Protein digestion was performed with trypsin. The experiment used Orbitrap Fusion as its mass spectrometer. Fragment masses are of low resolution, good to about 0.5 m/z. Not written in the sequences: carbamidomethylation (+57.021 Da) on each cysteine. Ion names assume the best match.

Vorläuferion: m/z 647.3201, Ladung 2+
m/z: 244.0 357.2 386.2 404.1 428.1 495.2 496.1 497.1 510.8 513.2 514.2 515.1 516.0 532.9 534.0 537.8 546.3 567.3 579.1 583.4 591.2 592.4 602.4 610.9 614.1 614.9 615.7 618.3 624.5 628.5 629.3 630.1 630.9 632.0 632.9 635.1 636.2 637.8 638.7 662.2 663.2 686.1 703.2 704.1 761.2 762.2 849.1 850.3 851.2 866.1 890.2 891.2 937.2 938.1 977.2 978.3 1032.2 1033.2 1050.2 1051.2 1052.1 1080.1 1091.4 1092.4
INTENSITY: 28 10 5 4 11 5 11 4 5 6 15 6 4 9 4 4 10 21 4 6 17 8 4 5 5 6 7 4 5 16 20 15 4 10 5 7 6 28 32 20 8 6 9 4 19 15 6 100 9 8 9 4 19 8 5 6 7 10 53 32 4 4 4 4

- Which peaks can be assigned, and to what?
  244.0 is y2; 357.2 is y3; 404.1 is b4; 428.1 is y4; 532.9 is b5; 534.0 is b5 13C; 546.3 is y10++; 591.2 is y5; 592.4 is y5 13C; 614.1 is b6-H2O; 614.9 is b6-NH3; 632.0 is b6; 632.9 is b6 13C; 662.2 is y6; 663.2 is y6 13C; 686.1 is b7-NH3; 703.2 is b7; 704.1 is b7 13C; 761.2 is y7; 849.1 is b8-NH3; 866.1 is b8; 890.2 is y8; 891.2 is y8 13C; 937.2 is b9; 938.1 is b9 13C; 1032.2 is b10-H2O; 1033.2 is b10-NH3; 1050.2 is b10; 1051.2 is b10 13C; 1091.4 is y10

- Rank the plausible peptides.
  SDNSEVAYAIPK - very strong

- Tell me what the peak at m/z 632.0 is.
  The peak at m/z 632.0 is assigned to b6, which represents the first 6 residues (SDNSEV), charge 1+.

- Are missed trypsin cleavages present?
  No site was missed.